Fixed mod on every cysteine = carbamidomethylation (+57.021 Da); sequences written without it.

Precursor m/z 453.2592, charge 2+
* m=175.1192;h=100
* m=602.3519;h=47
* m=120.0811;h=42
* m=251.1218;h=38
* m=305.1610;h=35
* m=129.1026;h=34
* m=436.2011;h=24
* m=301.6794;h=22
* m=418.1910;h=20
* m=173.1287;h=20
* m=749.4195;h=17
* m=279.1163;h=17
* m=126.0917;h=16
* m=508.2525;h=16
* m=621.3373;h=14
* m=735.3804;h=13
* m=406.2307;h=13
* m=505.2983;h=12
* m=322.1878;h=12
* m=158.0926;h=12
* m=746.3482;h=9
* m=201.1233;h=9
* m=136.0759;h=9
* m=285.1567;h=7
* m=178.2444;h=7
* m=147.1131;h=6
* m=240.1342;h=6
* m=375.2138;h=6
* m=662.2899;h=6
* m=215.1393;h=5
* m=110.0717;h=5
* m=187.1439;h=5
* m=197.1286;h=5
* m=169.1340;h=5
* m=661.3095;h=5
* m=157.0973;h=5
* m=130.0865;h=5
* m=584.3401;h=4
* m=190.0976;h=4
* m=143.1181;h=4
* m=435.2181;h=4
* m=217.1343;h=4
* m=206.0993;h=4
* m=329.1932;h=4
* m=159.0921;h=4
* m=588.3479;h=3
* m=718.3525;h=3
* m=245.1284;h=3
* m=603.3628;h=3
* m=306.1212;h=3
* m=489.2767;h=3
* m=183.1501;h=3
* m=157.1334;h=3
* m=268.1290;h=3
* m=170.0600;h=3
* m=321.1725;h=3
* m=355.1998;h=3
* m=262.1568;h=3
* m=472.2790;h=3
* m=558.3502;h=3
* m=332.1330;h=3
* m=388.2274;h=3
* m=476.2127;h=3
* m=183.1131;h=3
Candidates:
1. GVFPVGTTK (99%)
Modified residues: none; Calculated monoisotopic mass: 904.5018 Da; Error: +2.2 ppm; Explained intensity: 30%; Bond coverage: 5 of 8; Measured neutral mass: 904.504 Da; Peptide ends: one end was not made by the enzyme; Residues the ladder does not order: G1-V2, G6-T8
Peaks accounted for:
* m=175.1192;h=100 = unknown
* m=602.3519;h=47 = y6
* m=120.0811;h=42 = immonium F
* m=251.1218;h=38 = unknown
* m=305.1610;h=35 = unknown
* m=129.1026;h=34 = a2
* m=436.2011;h=24 = unknown
* m=301.6794;h=22 = y6^2+
* m=418.1910;h=20 = unknown
* m=173.1287;h=20 = unknown
* m=749.4195;h=17 = y7
* m=279.1163;h=17 = unknown
* m=126.0917;h=16 = unknown
* m=508.2525;h=16 = unknown
* m=621.3373;h=14 = unknown
* m=735.3804;h=13 = unknown
* m=406.2307;h=13 = y4
* m=505.2983;h=12 = y5
* m=322.1878;h=12 = unknown
* m=158.0926;h=12 = unknown
* m=746.3482;h=9 = unknown
* m=201.1233;h=9 = unknown
* m=136.0759;h=9 = unknown
* m=285.1567;h=7 = unknown
* m=178.2444;h=7 = unknown
* m=147.1131;h=6 = y1
* m=240.1342;h=6 = unknown
* m=375.2138;h=6 = y7^2+
* m=662.2899;h=6 = unknown
* m=215.1393;h=5 = unknown
* m=110.0717;h=5 = unknown
* m=187.1439;h=5 = unknown
* m=197.1286;h=5 = unknown
* m=169.1340;h=5 = unknown
* m=661.3095;h=5 = unknown
* m=157.0973;h=5 = b2
* m=130.0865;h=5 = y1-NH3
* m=584.3401;h=4 = y6-H2O
* m=190.0976;h=4 = unknown
* m=143.1181;h=4 = unknown
* m=435.2181;h=4 = unknown
* m=217.1343;h=4 = unknown
* m=206.0993;h=4 = unknown
* m=329.1932;h=4 = unknown
* m=159.0921;h=4 = unknown
* m=588.3479;h=3 = unknown
* m=718.3525;h=3 = unknown
* m=245.1284;h=3 = unknown
* m=603.3628;h=3 = unknown
* m=306.1212;h=3 = unknown
* m=489.2767;h=3 = unknown
* m=183.1501;h=3 = unknown
* m=157.1334;h=3 = unknown
* m=268.1290;h=3 = unknown
* m=170.0600;h=3 = unknown
* m=321.1725;h=3 = unknown
* m=355.1998;h=3 = internal-PVGT
* m=262.1568;h=3 = unknown
* m=472.2790;h=3 = unknown
* m=558.3502;h=3 = unknown
* m=332.1330;h=3 = unknown
* m=388.2274;h=3 = unknown
* m=476.2127;h=3 = unknown
* m=183.1131;h=3 = unknown

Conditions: Source organism: Moorella thermoacetica ATCC 39073. The peptides result from digestion with trypsin. Precursors were fragmented using HCD; instrument: Orbitrap Fusion Lumos.